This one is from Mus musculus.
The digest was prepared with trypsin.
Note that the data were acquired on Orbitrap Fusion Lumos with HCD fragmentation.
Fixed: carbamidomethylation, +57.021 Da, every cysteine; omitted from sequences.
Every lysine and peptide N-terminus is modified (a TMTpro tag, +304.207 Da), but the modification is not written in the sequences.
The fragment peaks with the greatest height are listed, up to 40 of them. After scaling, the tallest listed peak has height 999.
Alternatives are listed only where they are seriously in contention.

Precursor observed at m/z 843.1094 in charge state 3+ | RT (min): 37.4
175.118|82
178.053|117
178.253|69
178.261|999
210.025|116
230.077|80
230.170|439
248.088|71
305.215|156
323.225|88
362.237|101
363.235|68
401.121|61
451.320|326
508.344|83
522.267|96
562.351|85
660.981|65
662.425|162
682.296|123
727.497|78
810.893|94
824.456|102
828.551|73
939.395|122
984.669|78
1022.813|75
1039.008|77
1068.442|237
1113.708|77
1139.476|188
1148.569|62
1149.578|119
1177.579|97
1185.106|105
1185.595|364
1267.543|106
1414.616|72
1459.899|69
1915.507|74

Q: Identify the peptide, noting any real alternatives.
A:
  GCCQEEAQFETKK (high, 99%)

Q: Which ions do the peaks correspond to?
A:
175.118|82 ?
178.053|117 ?
178.253|69 ?
178.261|999 ?
210.025|116 ?
230.077|80 ?
230.170|439 ?
248.088|71 ?
305.215|156 whole tag
323.225|88 ?
362.237|101 b1
363.235|68 ?
401.121|61 ?
451.320|326 y1
508.344|83 ?
522.267|96 b2
562.351|85 ?
660.981|65 ?
662.425|162 ?
682.296|123 b3
727.497|78 ?
810.893|94 ?
824.456|102 ?
828.551|73 ?
939.395|122 b5
984.669|78 y3
1022.813|75 ?
1039.008|77 b12(2+)
1068.442|237 b6
1113.708|77 y4
1139.476|188 b7
1148.569|62 ?
1149.578|119 ?
1177.579|97 ?
1185.106|105 ?
1185.595|364 ?
1267.543|106 b8
1414.616|72 b9
1459.899|69 y7
1915.507|74 ?

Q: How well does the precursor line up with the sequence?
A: Computed m/z 843.1082, giving +1.4 ppm error.